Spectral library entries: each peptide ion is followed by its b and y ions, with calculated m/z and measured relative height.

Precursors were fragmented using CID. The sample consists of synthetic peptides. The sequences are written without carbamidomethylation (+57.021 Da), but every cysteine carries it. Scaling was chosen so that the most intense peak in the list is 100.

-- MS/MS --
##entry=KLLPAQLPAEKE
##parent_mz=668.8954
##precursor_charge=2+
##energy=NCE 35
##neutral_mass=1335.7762
Ion m/z,RA [%],Ion
242.19,2,b2
276.16,7,y2
355.27,19,b3
452.32,2,b4
491.76,7,y9++
523.36,6,b5
531.32,4,b10++
548.31,13,y10++
573.29,30,y5
595.37,20,b11++
604.85,9,y11++
651.42,26,b6
686.37,9,y6
764.50,33,b7
814.43,4,y7
861.56,4,b8
885.47,4,y8
932.59,9,b9
982.52,100,y9
1061.64,39,b10
1095.60,17,y10
1189.73,6,b11
1208.69,9,y11

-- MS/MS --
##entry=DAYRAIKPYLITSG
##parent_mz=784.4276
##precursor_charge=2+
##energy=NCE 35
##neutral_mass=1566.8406
Ion m/z,RA [%],Ion
264.12,1,y3
377.20,2,y4
458.26,1,b8++
490.29,2,y5
506.24,8,b4
577.27,7,b5
596.33,5,b10++
609.86,2,y11++
652.87,18,b11++
653.35,9,y6
690.36,100,b6
691.40,29,y12++
703.40,21,b12++
726.91,30,y13++
746.91,17,b13++
750.40,31,y7
818.45,82,b7
878.50,9,y8
1062.62,2,y10
1078.57,9,b9
1191.65,13,b10
1304.74,5,b11

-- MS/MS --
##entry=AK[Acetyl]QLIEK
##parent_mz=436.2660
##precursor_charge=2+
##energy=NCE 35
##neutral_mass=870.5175
Ion m/z,RA [%],Ion
147.11,7,y1
242.15,42,b2
276.16,18,y2
370.21,10,b3
389.24,14,y3
400.75,17,y6++
483.29,14,b4
502.32,16,y4
596.38,15,b5
630.38,100,y5
725.42,16,b6
800.49,1,y6

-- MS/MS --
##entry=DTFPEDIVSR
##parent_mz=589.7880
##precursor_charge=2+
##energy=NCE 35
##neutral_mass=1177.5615
Ion m/z,RA [%],Ion
217.08,4,b2
262.15,3,y2
361.22,5,y3
364.15,9,b3
408.22,24,y7++
461.20,3,b4
474.30,3,y4
481.75,56,y8++
532.27,2,y9++
718.37,3,y6
815.43,100,y7
818.36,3,b7
917.43,3,b8
962.49,10,y8
1004.46,1,b9

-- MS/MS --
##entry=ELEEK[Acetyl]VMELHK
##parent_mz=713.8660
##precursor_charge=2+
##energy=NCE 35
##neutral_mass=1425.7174
Ion m/z,RA [%],Ion
243.13,3,b2
284.17,15,y2
329.17,2,y5++
372.18,4,b3
397.26,23,y3
463.76,6,y7++
501.22,4,b4
526.30,47,y4
528.28,11,y8++
592.80,34,y9++
640.81,5,b10++
649.34,15,y10++
657.34,100,y5
671.32,12,b5
756.41,85,y6
770.39,18,b6
901.43,12,b7
926.51,44,y7
1030.48,14,b8
1055.56,36,y8
1143.56,11,b9
1184.60,23,y9
1280.62,31,b10
1297.68,1,y10

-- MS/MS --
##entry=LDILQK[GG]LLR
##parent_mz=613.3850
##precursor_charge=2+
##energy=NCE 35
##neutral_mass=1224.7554
Ion m/z,RA [%],Ion
175.12,11,y1
229.12,9,b2
288.20,50,y2
342.20,51,b3
386.25,7,y5++
401.29,42,y3
442.79,26,y6++
455.29,22,b4
469.79,7,b7++
499.33,82,y7++
526.33,1,b8++
556.84,40,y8++
583.34,23,b5
643.42,80,y4
771.48,100,y5
825.48,22,b6
884.57,54,y6
938.57,32,b7
997.65,10,y7
1051.65,66,b8
1112.68,2,y8

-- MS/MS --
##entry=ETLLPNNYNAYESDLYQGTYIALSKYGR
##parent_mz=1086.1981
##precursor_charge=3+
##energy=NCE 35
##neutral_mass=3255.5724
Ion m/z,RA [%],Ion
344.18,1,b3
457.27,2,b4
982.49,2,y17++
1064.02,4,y18++
1099.54,1,y19++
1156.56,6,y20++
1238.09,5,y21++
1295.12,4,y22++
1400.66,100,y24++
1457.21,4,y25++
1513.75,1,y26++

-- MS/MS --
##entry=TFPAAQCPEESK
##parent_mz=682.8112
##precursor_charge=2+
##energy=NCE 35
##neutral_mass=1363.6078
Ion m/z,RA [%],Ion
249.12,1,b2
558.75,100,y10++
589.28,2,y5
616.31,2,b6
749.31,3,y6
776.34,1,b7
877.37,2,y7
948.41,2,y8
1116.50,8,y10
1131.48,1,b10

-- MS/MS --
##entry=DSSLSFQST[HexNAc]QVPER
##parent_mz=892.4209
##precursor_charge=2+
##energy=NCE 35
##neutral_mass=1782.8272
Ion m/z,RA [%],Ion
401.21,32,y3
500.28,12,y4
628.34,2,y5
747.88,1,y11++
765.34,3,b7
791.39,100,y12++
852.37,1,b8
1019.50,1,y7
1383.63,2,b11
1581.78,31,y12

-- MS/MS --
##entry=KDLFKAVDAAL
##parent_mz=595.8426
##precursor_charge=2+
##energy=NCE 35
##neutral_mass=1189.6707
Ion m/z,RA [%],Ion
203.14,8,y2
244.13,12,b2
274.18,4,y3
316.69,3,b5++
357.21,23,b3
389.20,5,y4
401.74,4,b7++
417.74,6,y8++
459.26,23,b8++
474.28,3,y9++
488.27,5,y5
494.78,32,b9++
504.28,35,b4
530.30,100,b10++
531.80,3,y10++
559.31,11,y6
632.38,30,b5
687.40,16,y7
703.41,28,b6
802.48,40,b7
834.47,13,y8
917.51,25,b8
947.56,21,y9
988.55,15,b9
1059.58,9,b10
1062.58,41,y10

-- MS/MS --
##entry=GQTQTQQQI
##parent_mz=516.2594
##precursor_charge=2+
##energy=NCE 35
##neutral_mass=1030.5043
Ion m/z,RA [%],Ion
186.09,4,b2
260.16,9,y2
287.14,8,b3
388.22,99,y3
415.19,41,b4
617.33,70,y5
644.30,100,b6
745.38,8,y6
772.36,17,b7
846.43,1,y7
900.42,15,b8

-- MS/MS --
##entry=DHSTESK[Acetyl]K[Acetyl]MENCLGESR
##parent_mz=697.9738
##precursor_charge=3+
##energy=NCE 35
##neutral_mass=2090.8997
Ion m/z,RA [%],Ion
224.61,3,y4++
253.09,5,b2
262.15,25,y2
281.15,2,y5++
285.61,4,b5++
329.13,2,b6++
340.13,7,b3
361.17,6,y6++
391.19,13,y3
414.18,10,b7++
418.19,5,y7++
441.17,4,b4
448.22,58,y4
482.71,7,y8++
499.23,43,b8++
548.23,29,y9++
561.30,38,y5
564.75,25,b9++
570.22,18,b5
629.27,41,b10++
633.28,23,y10++
657.25,29,b6
686.30,100,b11++
718.34,6,y11++
721.33,29,y6
761.85,9,y12++
766.31,53,b12++
822.85,55,b13++
826.37,7,y13++
827.35,19,b7
835.37,44,y7
851.36,22,b14++
876.90,8,y14++
915.89,80,b15++
920.41,8,y15++
959.40,19,b16++
964.42,40,y8
988.94,4,y16++
997.46,28,b8
1095.46,30,y9
1128.50,10,b9
1257.54,7,b10
1265.56,11,y10
1371.58,2,b11

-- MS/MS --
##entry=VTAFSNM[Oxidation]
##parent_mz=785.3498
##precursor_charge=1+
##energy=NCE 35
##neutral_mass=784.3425
Ion m/z,RA [%],Ion
272.16,1,b3
280.10,15,y2
367.13,54,y3
419.23,9,b4
506.26,7,b5
514.20,90,y4
585.23,100,y5
620.30,55,b6
686.28,15,y6